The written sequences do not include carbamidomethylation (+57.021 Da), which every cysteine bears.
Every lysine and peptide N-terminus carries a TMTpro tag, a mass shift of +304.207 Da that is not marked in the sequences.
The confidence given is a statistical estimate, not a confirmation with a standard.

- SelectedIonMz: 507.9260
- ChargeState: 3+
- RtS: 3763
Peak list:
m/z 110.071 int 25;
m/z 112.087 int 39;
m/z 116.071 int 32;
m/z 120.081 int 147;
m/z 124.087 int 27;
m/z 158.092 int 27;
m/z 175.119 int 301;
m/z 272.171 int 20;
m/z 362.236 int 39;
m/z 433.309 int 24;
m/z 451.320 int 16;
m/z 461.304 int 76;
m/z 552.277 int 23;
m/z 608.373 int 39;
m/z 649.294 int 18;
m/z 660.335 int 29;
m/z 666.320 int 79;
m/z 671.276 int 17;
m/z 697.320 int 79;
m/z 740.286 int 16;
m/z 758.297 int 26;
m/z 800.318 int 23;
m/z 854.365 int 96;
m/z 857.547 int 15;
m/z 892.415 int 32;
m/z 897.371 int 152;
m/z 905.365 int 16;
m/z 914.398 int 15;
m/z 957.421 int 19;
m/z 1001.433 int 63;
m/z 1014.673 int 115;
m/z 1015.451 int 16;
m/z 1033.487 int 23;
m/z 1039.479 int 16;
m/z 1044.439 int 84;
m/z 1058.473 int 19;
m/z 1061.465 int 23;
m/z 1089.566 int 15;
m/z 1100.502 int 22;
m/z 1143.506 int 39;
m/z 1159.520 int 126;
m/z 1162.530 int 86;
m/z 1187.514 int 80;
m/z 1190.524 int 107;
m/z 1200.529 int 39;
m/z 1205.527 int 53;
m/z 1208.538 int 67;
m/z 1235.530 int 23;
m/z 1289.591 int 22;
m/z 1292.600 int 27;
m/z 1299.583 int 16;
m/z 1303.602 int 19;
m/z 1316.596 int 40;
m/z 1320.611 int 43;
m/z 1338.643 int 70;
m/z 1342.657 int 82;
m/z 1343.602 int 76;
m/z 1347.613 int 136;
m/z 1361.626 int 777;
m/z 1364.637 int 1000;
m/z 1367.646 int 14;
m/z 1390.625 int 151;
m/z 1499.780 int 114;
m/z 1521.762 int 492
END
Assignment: GVFPENFTER with a sodium ion in place of a proton (+21.982 Da); the site is not settled
How sure: 90%
Protein match: Myc box-dependent-interacting protein 1 (Bin1, O08839) | Position in protein: 577-586 | Precursor neutral mass: 1520.756 Da
Fragment assignments:
mz,ion
112.09,imm(R-NH3)
120.08,imm(F)
158.09,y1-NH3
175.12,y1
362.24,b1
433.31,a2
461.30,b2
552.28,y4
608.37,b3
649.29,y5-NH3
666.32,y5
800.32,y6-NH3
897.37,y7-NH3
914.40,y7
1044.44,y8-NH3
1061.47,y8
1143.51,y9-NH3
1521.76,prec

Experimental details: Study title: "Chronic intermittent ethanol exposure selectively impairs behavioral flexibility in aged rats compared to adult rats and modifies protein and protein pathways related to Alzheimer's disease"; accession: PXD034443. The origin of the sample is Rattus norvegicus. Conditions of this sample: material: hippocampus; time: aged (70 weeks old at start); tmt mix: ethanol gavage and water gavage rats; fraction: 23. Proteins were cut into peptides with trypsin. What were the spectra measured on? Q Exactive HF.